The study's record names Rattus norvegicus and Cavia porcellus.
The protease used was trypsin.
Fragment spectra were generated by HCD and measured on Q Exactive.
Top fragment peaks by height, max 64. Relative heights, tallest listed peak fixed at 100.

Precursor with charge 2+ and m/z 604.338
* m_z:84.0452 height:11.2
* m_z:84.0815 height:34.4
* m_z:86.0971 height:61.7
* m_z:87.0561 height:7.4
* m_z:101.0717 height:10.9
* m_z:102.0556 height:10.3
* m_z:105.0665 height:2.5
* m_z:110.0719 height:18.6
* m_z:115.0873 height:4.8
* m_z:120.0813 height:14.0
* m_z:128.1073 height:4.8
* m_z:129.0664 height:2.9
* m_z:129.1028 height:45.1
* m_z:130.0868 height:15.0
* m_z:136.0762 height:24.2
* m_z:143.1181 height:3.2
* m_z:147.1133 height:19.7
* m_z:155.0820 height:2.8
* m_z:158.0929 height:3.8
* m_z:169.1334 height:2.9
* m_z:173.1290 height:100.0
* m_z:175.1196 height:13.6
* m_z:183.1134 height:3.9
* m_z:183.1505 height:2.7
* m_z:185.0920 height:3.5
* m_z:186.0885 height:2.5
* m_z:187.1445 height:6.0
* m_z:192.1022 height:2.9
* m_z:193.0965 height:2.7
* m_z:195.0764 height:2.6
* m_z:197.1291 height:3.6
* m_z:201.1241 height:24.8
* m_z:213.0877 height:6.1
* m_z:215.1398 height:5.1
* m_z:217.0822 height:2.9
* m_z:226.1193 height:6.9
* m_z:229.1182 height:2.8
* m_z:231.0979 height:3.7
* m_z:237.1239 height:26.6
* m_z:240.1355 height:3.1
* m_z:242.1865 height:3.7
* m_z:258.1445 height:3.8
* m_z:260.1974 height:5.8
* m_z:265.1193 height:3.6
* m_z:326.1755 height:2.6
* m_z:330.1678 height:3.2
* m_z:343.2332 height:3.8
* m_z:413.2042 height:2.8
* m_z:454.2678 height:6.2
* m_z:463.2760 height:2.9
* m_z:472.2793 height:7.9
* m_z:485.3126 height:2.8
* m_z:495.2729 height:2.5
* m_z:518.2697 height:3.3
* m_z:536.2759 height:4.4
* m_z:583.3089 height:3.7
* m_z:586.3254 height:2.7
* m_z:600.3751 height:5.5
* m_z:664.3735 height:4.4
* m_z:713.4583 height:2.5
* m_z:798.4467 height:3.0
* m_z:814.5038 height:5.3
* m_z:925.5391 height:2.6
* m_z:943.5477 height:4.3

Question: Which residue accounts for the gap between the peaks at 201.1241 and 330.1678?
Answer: Measured gap 129.0437 versus residue mass 129.0426: a match to glutamate (E).

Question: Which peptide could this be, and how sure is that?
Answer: SIETLKEM(ox)IK
Confidence in the match: 99%

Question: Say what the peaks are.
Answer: 84.0452 imm E-H2O | 84.0815 imm K-NH3 | 86.0971 imm L/I | 102.0556 imm E | 129.1028 y1-H2O | 130.0868 y1-NH3 | 147.1133 y1 | 173.1290 a2 | 183.1134 b2-H2O | 187.1445 internal TL-CO | 197.1291 internal TL-H2O | 201.1241 b2 | 213.0877 internal ET-H2O | 215.1398 internal TL | 231.0979 internal ET | 240.1355 internal KE-H2O | 242.1865 y2-H2O | 258.1445 internal KE | 260.1974 y2 | 330.1678 b3 | 343.2332 y3-CH4SO | 413.2042 b4-H2O | 472.2793 y4-CH4SO | 495.2729 y8-H2O(2+) | 518.2697 y4-H2O | 536.2759 y4 | 600.3751 y5-CH4SO | 664.3735 y5 | 713.4583 y6-CH4SO | 814.5038 y7-CH4SO | 943.5477 y8-CH4SO

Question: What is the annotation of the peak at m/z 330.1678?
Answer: Peak m/z 330.1678 -> b3: the first 3 residues (SIE), charge 1+.